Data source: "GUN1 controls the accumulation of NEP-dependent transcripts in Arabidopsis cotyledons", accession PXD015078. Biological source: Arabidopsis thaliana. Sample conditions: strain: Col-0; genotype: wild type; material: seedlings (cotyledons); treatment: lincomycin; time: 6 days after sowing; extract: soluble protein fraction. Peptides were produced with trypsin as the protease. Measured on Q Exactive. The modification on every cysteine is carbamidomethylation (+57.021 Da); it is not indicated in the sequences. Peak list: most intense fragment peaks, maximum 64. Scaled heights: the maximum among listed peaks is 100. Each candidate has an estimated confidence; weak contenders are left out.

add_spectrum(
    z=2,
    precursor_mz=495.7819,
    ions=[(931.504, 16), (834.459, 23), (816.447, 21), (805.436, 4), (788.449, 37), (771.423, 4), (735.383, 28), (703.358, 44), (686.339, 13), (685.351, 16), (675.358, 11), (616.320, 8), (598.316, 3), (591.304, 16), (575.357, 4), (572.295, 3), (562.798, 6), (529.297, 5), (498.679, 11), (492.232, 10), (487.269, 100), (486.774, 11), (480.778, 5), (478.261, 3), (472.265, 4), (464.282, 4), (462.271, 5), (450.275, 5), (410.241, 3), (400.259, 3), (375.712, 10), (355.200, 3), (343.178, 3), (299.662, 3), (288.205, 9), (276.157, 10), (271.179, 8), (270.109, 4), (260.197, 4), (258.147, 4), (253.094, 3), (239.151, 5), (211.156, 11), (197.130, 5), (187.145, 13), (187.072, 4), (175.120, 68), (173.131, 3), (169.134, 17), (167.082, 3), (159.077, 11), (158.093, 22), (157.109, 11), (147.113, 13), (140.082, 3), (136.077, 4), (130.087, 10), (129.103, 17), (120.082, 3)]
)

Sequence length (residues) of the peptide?
8 residues.

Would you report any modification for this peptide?
The answer is no.

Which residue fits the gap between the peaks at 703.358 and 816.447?
Peak-to-peak difference 113.089; matches leucine or isoleucine (L/I), residue mass 113.084.

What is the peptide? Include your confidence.
1. RVCLSSIR, probability 0.99

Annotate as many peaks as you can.
157.109: y1-H2O; 158.093: y1-NH3; 175.120: y1; 239.151: b2-NH3; 271.179: y2-NH3; 288.205: y2; 299.662: b5-H2O²⁺; 343.178: b6-H2O²⁺; 462.271: y4; 486.774: p-H2O²⁺; 487.269: p-NH3²⁺; 529.297: b4; 575.357: y5; 598.316: b5-H2O; 616.320: b5; 685.351: b6-H2O; 686.339: b6-NH3; 703.358: b6; 735.383: y6; 788.449: a7; 816.447: b7; 834.459: y7

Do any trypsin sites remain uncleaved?
It contains 1, located after R1.

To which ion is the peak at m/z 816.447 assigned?
Identity of m/z 816.447: b7 - the first 7 residues (RVCLSSI), charge 1+.

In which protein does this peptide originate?
Ribonuclease TUDOR 1 (TSN1, Q8VZG7), residues 410 to 417; the same sequence is also encoded elsewhere (other genes: 4).